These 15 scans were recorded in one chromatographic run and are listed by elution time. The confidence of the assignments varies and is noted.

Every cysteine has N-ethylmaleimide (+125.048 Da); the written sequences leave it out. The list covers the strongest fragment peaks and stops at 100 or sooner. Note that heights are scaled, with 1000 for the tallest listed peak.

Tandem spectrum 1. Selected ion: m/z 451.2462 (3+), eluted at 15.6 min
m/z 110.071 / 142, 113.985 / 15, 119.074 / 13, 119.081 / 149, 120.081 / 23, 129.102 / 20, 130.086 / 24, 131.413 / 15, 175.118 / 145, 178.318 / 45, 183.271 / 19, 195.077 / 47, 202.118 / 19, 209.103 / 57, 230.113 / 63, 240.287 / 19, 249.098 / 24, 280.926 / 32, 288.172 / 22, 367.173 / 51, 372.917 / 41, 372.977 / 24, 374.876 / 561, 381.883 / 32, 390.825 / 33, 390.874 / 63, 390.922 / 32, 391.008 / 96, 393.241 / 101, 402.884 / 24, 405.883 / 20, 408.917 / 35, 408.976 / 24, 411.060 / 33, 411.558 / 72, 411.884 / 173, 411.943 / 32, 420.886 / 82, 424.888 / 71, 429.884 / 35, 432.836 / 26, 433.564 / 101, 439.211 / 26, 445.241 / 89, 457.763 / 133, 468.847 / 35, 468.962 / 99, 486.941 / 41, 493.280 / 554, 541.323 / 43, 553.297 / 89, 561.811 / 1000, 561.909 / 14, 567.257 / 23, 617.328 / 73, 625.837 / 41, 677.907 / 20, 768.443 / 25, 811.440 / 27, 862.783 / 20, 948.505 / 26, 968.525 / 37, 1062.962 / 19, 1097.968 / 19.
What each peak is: 110.071 [imm(H)]; 175.118 [y1]; 202.118 [a2]; 209.103 [internal HA]; 230.113 [b2]; 367.173 [b3]; 374.876 [y9^3]; 393.241 [y6^2]; 445.241 [precursor-H2O^3]; 457.763 [y7^2]; 493.280 [y8^2]; 541.323 [y4-NH3]; 553.297 [y9-NH3^2]; 561.811 [y9^2]; 567.257 [b5]; 617.328 [y10-NH3^2]; 625.837 [y10^2]; 768.443 [y6-NH3]; 968.525 [y8-NH3]
Likeliest peptide: TQHAEVQNLRR (fairly high)
Calculated monoisotopic mass: 1350.7116 Da
Bonds covered: 6 of 10
Order taken from the database: V6-R10

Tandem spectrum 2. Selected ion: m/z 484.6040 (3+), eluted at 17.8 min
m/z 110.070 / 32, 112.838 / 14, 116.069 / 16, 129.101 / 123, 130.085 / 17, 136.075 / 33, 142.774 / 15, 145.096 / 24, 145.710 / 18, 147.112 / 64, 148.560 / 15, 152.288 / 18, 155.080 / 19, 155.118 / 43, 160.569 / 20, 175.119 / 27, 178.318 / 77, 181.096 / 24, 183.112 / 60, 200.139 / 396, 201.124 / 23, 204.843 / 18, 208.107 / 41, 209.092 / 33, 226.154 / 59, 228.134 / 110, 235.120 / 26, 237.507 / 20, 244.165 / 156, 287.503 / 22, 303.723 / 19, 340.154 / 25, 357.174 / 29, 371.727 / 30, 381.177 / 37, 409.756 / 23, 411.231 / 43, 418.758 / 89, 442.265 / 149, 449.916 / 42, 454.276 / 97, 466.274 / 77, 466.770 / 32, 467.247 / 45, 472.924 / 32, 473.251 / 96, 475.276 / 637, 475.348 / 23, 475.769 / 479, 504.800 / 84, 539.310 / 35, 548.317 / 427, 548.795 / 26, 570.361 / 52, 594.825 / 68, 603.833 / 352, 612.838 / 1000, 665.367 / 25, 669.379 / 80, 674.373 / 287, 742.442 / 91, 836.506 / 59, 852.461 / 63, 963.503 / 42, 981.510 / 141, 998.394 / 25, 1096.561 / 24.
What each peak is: 129.101 [y1-H2O]; 130.085 [y1-NH3]; 147.112 [y1]; 200.139 [a2]; 226.154 [y2-H2O]; 228.134 [b2]; 244.165 [y2]; 340.154 [b3-NH3]; 357.174 [b3]; 418.758 [y7^2]; 454.276 [y8^2]; 504.800 [y9^2]; 539.310 [y10-H2O^2]; 548.317 [y10^2]; 603.833 [y11-H2O^2]; 612.838 [y11^2]; 669.379 [y12^2]; 836.506 [y7]
Likeliest peptide: NLESTAPRPNKPK (high)
Calculated monoisotopic mass: 1450.7892 Da
Bonds covered: 8 of 12
Order taken from the database: P7-K11

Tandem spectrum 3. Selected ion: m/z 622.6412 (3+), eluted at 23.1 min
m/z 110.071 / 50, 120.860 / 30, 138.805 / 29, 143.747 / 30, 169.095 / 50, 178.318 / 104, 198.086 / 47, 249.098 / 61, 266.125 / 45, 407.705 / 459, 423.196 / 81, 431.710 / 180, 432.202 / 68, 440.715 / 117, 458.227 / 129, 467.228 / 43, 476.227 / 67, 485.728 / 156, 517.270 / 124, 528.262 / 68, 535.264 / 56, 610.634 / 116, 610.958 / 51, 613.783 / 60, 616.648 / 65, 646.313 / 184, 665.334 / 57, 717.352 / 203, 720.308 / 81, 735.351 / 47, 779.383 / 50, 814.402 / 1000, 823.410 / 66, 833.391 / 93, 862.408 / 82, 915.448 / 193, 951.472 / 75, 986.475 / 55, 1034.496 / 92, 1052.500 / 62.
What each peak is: no ion series assigned
Likeliest peptide: unknown

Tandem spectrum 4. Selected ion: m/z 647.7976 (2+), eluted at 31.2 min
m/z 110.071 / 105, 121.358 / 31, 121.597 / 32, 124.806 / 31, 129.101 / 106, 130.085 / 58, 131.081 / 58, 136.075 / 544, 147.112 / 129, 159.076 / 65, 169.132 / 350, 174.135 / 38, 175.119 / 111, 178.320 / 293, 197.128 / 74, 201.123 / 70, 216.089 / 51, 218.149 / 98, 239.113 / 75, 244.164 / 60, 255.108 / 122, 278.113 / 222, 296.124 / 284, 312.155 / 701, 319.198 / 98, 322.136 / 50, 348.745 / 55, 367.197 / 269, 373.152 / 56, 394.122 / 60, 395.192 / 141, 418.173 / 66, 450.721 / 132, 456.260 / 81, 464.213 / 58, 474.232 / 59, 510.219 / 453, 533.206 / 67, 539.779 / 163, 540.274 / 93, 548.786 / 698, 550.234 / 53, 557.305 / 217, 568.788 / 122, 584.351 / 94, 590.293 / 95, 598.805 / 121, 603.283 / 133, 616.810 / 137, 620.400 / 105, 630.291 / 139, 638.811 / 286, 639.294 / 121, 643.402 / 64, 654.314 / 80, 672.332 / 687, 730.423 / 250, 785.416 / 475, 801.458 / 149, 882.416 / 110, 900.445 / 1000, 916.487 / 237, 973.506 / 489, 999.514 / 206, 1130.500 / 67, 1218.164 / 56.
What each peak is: no ion series assigned
Likeliest peptide: unknown

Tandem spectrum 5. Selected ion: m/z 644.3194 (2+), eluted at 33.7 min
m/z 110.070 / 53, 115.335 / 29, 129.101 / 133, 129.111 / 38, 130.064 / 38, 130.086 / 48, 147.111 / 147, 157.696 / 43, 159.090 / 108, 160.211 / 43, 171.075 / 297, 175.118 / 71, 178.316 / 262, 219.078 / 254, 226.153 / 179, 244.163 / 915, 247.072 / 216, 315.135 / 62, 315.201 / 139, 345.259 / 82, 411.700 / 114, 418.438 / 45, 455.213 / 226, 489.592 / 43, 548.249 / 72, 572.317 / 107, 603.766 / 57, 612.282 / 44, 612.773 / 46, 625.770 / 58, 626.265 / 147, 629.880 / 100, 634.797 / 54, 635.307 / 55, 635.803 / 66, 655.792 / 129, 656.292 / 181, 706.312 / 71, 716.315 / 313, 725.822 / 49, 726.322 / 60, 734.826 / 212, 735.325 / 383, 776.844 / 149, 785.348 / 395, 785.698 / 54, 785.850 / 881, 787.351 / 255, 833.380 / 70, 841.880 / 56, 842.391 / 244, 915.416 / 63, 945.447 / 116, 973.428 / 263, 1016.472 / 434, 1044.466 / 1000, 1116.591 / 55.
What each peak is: 129.101 [y1-H2O]; 129.111 [a1]; 130.086 [y1-NH3]; 147.111 [y1]; 159.090 [imm(W)]; 226.153 [y2-H2O]; 244.163 [y2]; 315.201 [y3]; 572.317 [y5]; 635.307 [precursor-H2O^2]; 635.803 [precursor-NH3^2]; 716.315 [b6]; 787.351 [b7]; 973.428 [b8]; 1016.472 [a9]; 1044.466 [b9]
Likeliest peptide: RDVTEDAWAPK (fairly high)
Calculated monoisotopic mass: 1286.6255 Da
Bonds covered: 5 of 10
Order taken from the database: R1-D6

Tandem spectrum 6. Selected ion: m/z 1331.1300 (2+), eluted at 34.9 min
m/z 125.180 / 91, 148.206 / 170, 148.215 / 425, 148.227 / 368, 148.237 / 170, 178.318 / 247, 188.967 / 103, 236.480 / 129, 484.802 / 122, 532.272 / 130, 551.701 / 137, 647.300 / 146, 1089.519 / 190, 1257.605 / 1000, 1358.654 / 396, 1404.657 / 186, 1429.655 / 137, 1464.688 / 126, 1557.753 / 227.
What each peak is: 532.272 [y5]; 647.300 [y6]; 1089.519 [y11]; 1257.605 [y13]; 1358.654 [y14]; 1404.657 [b17]; 1557.753 [y17]
Likeliest peptide: IAASAGASSAETSGAATPATNGAVDGQEAK (low)

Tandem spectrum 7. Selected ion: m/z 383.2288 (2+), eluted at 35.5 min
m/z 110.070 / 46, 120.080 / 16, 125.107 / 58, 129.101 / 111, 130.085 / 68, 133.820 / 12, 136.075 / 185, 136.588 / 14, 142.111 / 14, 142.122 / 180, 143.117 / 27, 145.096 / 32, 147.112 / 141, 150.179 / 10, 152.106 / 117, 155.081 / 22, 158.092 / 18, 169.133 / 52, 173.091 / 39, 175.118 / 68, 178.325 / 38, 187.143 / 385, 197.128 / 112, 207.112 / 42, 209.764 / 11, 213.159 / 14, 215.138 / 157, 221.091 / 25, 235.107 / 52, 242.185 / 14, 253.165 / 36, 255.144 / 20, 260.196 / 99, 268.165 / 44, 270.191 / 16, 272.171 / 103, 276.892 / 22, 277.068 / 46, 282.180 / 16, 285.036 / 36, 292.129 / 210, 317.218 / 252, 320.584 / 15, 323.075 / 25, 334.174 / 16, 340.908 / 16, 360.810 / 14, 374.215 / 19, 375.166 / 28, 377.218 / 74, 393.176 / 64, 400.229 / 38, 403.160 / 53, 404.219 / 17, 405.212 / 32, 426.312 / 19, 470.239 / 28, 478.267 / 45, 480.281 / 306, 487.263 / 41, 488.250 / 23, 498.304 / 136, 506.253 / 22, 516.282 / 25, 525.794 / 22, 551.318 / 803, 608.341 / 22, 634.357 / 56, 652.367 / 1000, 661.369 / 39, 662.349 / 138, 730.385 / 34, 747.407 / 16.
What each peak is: 129.101 [y1-H2O]; 130.085 [y1-NH3]; 136.075 [imm(Y)]; 145.096 [internal TA-CO]; 147.112 [y1]; 155.081 [internal TA-H2O]; 173.091 [internal TA]; 187.143 [a2]; 197.128 [b2-H2O]; 207.112 [internal AY-CO]; 215.138 [b2]; 221.091 [internal YG]; 235.107 [internal AY]; 242.185 [y2-H2O]; 260.196 [y2]; 268.165 [b3-H2O]; 292.129 [internal AYG]; 317.218 [y3]; 334.174 [internal YGL]; 393.176 [internal TAYG]; 405.212 [internal AYGL]; 478.267 [a5]; 480.281 [y4]; 488.250 [b5-H2O]; 506.253 [b5]; 551.318 [y5]; 634.357 [y6-H2O]; 652.367 [y6]
Likeliest peptide: LTAYGLK (fairly high); LTAYGIK (very low)
Calculated monoisotopic mass: 764.4432 Da
Bonds covered: 6 of 6
Order taken from the database: none

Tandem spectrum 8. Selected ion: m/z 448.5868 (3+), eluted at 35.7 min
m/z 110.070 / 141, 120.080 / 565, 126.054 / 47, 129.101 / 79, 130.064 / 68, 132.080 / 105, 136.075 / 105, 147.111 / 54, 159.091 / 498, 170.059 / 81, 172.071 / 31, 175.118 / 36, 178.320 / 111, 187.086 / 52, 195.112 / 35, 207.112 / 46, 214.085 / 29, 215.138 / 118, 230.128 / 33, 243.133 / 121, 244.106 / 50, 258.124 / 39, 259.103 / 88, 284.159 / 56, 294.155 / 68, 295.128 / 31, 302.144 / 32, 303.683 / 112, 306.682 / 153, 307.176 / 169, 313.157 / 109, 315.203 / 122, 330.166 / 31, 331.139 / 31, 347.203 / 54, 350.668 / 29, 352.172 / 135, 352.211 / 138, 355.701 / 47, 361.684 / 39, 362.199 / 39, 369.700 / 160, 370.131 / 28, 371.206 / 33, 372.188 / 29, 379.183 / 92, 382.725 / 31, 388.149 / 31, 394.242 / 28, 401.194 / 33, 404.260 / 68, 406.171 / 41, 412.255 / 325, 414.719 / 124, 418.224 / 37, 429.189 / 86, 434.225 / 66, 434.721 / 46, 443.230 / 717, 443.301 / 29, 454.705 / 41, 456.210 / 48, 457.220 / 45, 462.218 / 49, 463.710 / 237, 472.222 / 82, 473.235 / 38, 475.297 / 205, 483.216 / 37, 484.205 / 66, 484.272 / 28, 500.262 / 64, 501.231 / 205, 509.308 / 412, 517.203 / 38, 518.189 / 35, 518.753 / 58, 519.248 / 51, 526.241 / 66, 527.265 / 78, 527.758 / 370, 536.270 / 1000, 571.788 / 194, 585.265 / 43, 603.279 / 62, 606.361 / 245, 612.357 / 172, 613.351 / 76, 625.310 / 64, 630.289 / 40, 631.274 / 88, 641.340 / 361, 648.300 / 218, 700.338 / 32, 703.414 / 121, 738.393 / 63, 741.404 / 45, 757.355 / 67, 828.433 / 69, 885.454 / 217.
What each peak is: 110.070 [imm(H)]; 129.101 [y1-H2O]; 136.075 [imm(Y)]; 147.111 [y1]; 207.112 [a2]; 294.155 [internal GHV]; 303.683 [y6^2]; 315.203 [y3]; 352.211 [y7^2]; 369.700 [b7^2]; 394.242 [y4-H2O]; 401.194 [a4]; 412.255 [y4]; 418.224 [b8^2]; 429.189 [b4]; 457.220 [internal YGHV]; 509.308 [y5]; 606.361 [y6]; 641.340 [b6]; 703.414 [y7]; 738.393 [b7]
Likeliest peptide: AYGHVIPPPPPAK (fairly high)
Calculated monoisotopic mass: 1342.7398 Da
Bonds covered: 7 of 12
Order taken from the database: A1-H4, V5-I6, P11-A12
Looks chimeric with: LESGNFAWGSEHATRK, charge 4, m/z 448.22; its peaks: 243.133 [b2]; 330.166 [b3]; 404.260 [y3]; 475.297 [y4]; 501.231 [b5]; 612.357 [y5]; 648.300 [b6]; 741.404 [y6]; 828.433 [y7]; 885.454 [y8]

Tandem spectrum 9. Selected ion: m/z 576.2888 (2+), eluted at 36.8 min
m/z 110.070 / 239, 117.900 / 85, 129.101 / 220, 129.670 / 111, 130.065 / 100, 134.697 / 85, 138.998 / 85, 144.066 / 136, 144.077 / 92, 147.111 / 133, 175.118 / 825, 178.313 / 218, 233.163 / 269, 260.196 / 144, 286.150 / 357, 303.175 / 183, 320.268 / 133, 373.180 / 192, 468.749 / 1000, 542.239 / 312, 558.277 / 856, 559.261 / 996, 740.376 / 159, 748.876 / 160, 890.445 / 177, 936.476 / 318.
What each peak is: no ion series assigned
Likeliest peptide: no reliable match

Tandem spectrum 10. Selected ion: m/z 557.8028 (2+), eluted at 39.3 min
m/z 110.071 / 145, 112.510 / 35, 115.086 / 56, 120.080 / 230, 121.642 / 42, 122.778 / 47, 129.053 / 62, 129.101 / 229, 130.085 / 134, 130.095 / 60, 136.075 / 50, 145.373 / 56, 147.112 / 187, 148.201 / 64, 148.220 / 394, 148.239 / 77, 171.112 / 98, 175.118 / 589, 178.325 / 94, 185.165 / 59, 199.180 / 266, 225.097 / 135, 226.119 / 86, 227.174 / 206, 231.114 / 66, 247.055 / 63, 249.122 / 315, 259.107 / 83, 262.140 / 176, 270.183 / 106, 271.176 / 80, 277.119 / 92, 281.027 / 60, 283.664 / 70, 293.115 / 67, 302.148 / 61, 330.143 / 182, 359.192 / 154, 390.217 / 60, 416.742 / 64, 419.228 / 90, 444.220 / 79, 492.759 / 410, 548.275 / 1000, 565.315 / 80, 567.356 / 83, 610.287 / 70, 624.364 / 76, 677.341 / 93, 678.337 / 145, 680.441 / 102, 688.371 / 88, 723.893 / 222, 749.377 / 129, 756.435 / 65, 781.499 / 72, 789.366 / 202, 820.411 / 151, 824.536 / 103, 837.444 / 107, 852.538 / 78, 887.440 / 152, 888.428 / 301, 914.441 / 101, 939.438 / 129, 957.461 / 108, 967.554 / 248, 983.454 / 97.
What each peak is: no ion series assigned
Likeliest peptide: no peptide assigned

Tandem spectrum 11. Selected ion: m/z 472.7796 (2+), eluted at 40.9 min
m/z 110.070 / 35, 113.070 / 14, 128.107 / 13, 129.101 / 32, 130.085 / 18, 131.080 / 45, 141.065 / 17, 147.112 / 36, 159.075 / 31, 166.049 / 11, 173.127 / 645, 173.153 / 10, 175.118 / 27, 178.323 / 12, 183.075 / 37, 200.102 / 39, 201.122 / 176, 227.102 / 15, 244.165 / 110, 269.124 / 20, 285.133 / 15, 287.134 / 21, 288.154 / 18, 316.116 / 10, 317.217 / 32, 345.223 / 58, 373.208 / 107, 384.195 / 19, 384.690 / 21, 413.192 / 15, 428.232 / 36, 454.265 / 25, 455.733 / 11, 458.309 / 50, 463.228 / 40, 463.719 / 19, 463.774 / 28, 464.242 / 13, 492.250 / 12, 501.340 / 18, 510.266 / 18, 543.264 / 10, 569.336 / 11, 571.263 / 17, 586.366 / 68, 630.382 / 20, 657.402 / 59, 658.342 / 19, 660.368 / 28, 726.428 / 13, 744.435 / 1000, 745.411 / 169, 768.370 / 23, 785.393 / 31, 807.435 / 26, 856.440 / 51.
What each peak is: 131.080 [internal SA-CO]; 141.065 [internal SA-H2O]; 159.075 [internal SA]; 173.127 [a2]; 175.118 [y1]; 200.102 [internal AQ]; 201.122 [b2]; 269.124 [internal SAQ-H2O]; 287.134 [internal SAQ]; 288.154 [b3]; 345.223 [y3]; 458.309 [y4]; 463.774 [precursor-H2O^2]; 569.336 [y5-NH3]; 586.366 [y5]; 657.402 [y6]; 726.428 [y7-H2O]; 744.435 [y7]
Likeliest peptide: TVSAQLGLR (fairly high)
Calculated monoisotopic mass: 943.5451 Da
Bonds covered: 6 of 8
Order taken from the database: T1-V2, G7-L8

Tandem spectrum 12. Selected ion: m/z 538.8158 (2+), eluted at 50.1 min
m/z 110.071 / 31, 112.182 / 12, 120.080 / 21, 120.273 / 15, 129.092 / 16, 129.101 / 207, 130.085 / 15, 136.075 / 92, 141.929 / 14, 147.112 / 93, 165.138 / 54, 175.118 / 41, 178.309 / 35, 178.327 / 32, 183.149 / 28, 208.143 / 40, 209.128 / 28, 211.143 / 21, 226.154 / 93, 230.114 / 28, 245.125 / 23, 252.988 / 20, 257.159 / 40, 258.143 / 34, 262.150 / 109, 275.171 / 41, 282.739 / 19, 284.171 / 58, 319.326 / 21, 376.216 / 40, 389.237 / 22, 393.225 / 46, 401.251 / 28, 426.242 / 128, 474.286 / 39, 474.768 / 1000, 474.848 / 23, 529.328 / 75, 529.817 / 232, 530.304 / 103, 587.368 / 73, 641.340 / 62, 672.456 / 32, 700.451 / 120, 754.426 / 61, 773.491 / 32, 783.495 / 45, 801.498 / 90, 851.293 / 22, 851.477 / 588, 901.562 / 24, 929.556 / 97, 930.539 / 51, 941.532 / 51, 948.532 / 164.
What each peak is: 120.080 [imm(F)]; 175.118 [y1]; 183.149 [internal PI-CO]; 208.143 [b2-H2O]; 209.128 [b2-NH3]; 211.143 [internal PI]; 226.154 [b2]; 393.225 [y3]; 426.242 [y7^2]; 474.768 [y8^2]; 529.817 [precursor-H2O^2]; 530.304 [precursor-NH3^2]; 641.340 [y5]; 754.426 [y6]; 851.477 [y7]; 948.532 [y8]
Likeliest peptide: KPPIFTAFR (fairly high)
Calculated monoisotopic mass: 1075.6179 Da
Bonds covered: 6 of 8
Order taken from the database: F5-T6, A7-F8

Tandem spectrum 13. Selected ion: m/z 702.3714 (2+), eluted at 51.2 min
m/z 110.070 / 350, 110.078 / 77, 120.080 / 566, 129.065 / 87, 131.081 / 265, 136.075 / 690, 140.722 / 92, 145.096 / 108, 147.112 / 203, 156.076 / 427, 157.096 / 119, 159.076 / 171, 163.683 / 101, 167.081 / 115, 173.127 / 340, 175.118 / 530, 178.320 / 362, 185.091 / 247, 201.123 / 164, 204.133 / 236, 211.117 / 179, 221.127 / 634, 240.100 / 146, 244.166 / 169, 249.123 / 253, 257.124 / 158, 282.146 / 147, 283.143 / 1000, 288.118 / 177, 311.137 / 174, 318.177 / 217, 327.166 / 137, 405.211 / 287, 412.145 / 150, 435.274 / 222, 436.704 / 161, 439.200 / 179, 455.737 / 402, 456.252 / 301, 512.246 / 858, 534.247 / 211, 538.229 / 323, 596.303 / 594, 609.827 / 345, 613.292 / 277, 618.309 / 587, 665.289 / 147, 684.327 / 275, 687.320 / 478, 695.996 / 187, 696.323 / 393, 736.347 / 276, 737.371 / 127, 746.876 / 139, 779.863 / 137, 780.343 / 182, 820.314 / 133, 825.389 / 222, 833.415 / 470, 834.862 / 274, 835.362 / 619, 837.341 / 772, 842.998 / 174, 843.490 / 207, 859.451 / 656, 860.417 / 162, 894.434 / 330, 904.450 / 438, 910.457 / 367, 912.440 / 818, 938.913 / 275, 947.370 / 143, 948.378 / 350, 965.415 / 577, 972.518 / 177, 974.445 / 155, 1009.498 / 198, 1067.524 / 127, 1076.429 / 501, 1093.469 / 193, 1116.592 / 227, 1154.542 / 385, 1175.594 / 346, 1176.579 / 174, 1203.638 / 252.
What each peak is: no ion series assigned
Likeliest peptide: no reliable match

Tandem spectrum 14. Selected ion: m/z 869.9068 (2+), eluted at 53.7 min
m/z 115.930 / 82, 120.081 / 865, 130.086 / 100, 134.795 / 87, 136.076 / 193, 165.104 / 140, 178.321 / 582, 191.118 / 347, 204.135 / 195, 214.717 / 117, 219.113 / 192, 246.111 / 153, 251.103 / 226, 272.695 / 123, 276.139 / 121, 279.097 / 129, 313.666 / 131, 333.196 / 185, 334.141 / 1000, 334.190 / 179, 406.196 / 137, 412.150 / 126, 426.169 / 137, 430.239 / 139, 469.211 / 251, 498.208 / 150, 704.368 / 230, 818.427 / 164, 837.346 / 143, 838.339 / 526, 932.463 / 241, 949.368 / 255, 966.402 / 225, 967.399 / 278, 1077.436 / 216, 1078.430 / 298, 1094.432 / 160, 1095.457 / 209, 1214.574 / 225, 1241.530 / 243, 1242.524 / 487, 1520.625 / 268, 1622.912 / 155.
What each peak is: no ion series assigned
Likeliest peptide: unknown

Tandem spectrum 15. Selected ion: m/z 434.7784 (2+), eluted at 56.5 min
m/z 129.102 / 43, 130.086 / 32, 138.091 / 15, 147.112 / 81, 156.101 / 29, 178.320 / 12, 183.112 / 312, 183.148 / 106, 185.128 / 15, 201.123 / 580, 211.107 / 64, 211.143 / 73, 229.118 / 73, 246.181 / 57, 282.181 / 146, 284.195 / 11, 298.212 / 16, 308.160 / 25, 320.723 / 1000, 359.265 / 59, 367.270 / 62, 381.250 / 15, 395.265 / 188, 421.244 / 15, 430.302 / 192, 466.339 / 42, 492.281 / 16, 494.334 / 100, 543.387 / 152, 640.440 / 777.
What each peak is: 129.102 [y1-H2O]; 130.086 [y1-NH3]; 147.112 [y1]; 183.148 [internal PL-CO]; 185.128 [internal LA]; 201.123 [a2]; 211.107 [b2-H2O]; 211.143 [internal PL]; 229.118 [b2]; 246.181 [y2]; 282.181 [internal PLA]; 284.195 [internal ALV]; 298.212 [internal LAL]; 308.160 [b3-H2O]; 320.723 [y6^2]; 359.265 [y3]; 381.250 [internal VPLA]; 395.265 [internal PLAL]; 421.244 [b4-H2O]; 430.302 [y4]; 492.281 [b5-H2O]; 494.334 [internal PLALV]; 543.387 [y5]; 640.440 [y6]
Likeliest peptide: EVPLALVK (high)
Calculated monoisotopic mass: 867.5430 Da
Bonds covered: 6 of 7
Order taken from the database: E1-V2

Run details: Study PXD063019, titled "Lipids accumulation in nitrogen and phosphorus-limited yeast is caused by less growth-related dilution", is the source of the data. The study covers Yarrowia lipolytica and Rhodotorula toruloides. The peptides come from proteins digested with trypsin. Fragmentation mode: HCD.